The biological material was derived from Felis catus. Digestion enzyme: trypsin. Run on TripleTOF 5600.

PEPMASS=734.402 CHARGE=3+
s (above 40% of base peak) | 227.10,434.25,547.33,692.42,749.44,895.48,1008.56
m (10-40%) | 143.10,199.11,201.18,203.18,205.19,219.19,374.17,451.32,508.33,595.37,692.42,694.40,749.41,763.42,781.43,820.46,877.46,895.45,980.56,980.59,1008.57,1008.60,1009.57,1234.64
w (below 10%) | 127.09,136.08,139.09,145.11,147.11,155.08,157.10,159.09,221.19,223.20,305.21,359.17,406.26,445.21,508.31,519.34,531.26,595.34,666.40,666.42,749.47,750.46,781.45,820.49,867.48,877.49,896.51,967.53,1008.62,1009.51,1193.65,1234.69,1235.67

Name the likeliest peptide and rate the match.
(+304.21)-ELFSNLPEFAGPSGK(+304.21)
Est. probability: 0.99

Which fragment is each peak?
y1 451.32; y2 508.33; y3 595.37; y4 692.42; y5 749.44; y6 820.49; y7 967.53; y9 1193.65; b1 434.25; b2 547.33; b3 694.40; b4 781.45; b5 895.48; b6 1008.57; b8 1234.64; b4-H2O 763.42; b5-H2O 877.49; a1 406.26; a2 519.34; a3 666.42; a5 867.48; internal-PEF 374.17; cleaved tag 305.21